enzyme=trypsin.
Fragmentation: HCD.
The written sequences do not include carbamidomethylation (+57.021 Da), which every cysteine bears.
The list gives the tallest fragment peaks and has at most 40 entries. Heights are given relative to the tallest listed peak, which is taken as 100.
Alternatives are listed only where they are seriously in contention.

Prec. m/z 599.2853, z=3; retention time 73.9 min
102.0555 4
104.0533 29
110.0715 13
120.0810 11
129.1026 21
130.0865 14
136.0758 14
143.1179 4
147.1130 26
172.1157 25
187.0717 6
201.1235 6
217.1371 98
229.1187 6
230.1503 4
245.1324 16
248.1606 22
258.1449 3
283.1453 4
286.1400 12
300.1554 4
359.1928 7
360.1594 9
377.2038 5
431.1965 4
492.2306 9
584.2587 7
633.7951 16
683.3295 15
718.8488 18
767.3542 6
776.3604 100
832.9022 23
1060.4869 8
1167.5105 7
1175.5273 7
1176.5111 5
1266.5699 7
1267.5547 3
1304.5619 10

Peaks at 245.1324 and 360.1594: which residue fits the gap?
The gap amounts to 115.0270; the matching residue is aspartate (D) at residue mass 115.0269.

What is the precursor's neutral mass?
1794.834 Da, i.e. (m/z − 1.00728) × 3.

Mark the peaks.
147.1130 [y1 +K]; 248.1606 [y2 +T]; 377.2038 [y3 +E]; 492.2306 [y4 +D]; 1167.5105 [y10]; 584.2587 [y10 2+]; 633.7951 [y11 2+ +V]; 683.3295 [y12 2+ +V]; 718.8488 [y13 2+ +A]; 776.3604 [y14 2+ +D]; 832.9022 [y15 2+ +I]; 245.1324 [b2 +MI]; 360.1594 [b3 +D]; 431.1965 [b4 +A]; 129.1026 [y1-H2O]; 130.0865 [y1-NH3]; 230.1503 [y2-H2O]; 359.1928 [y3-H2O]; 767.3542 [y14-H2O 2+]; 217.1371 [a2]; 187.0717 [internal DA]; 201.1235 [internal VT]; 229.1187 [internal ID]; 286.1400 [internal DAV]; 300.1554 [internal IDA]; 102.0555 [immonium E]; 104.0533 [immonium M]

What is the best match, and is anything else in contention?
MIDAVVTSRSEDDETK - 99%